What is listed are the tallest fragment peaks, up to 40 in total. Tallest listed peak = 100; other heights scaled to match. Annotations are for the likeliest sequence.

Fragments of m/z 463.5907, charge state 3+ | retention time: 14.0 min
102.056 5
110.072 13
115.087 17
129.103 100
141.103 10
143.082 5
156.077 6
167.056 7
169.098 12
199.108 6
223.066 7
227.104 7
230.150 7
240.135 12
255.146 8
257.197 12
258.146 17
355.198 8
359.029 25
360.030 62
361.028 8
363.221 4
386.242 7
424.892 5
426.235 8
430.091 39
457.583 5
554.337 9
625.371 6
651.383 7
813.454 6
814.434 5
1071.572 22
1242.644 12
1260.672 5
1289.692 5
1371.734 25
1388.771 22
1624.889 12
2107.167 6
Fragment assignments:
  255.146 y2 +HV
  363.221 y6(2+)
  1260.672 y10
  258.146 b2 +KE
  1242.644 y10-H2O
  240.135 b2-H2O
  230.150 a2
  457.583 precursor-H2O(3+)
  102.056 imm(E)
  110.072 imm(H)
Match: KEYKDVDKKHV
P(correct): 90%
Modifications: none | Molecular formula: C62H101N17O19 | Calculated monoisotopic mass: 1387.7460 Da | Bond coverage: 4 of 10 | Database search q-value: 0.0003 | From protein: Adenylyl cyclase-associated protein 1 (CAP1, Q01518) | Position in protein: 170-180 | Protein's organism: Homo sapiens | Observed mass: 1387.750 Da

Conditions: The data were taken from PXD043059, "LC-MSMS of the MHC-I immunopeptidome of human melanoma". Species sampled: Homo sapiens. Recorded for this sample: extract: MHC class I immunoprecipitated peptides. Peptides analyzed as is, no protease digest. The spectra were recorded on orbitrap.